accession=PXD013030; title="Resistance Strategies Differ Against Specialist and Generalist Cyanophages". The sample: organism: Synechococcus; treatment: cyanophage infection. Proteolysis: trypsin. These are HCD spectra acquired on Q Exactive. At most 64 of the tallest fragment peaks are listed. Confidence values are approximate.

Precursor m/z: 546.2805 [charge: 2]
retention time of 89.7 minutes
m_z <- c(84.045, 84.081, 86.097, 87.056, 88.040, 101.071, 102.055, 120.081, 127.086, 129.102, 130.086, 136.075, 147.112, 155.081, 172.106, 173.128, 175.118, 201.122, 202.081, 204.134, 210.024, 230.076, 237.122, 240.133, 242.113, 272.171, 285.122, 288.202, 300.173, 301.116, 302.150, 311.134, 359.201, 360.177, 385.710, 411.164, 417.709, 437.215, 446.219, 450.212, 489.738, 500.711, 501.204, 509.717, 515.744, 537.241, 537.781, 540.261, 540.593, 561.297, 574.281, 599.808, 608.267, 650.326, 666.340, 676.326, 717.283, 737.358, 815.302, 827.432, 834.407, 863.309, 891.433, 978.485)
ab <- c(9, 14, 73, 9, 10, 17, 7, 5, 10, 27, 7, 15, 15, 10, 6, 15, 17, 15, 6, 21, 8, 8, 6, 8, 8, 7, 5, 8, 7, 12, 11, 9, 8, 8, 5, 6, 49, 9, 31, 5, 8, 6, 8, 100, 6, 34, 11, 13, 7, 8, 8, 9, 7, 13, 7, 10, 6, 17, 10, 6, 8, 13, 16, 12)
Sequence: LSGPSLSM[+15.9949]QR
Confidence: firm, 99%
Chemical formula: C44H78N14O16S
Share of listed intensity explained: 43%
Bond coverage: 8 of 9
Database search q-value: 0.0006
Measured neutral mass: 1090.546 Da
Peak annotations: Imm-Q-NH3 84.045, Imm-L/I 86.097, Imm-Q 101.071, a2 173.128, y1 175.118, b2 201.122, b3-H2O 240.133, int(SGP) 242.113, y6-H2O++ 360.177, y7-CH4SO++ 385.710, y7++ 417.709, y8-H2O++ 437.215, y8++ 446.219, y3 450.212, y9++ 489.738, y4 537.241, y5 650.326, y6 737.358, y8-CH4SO 827.432, y7 834.407, y8 891.433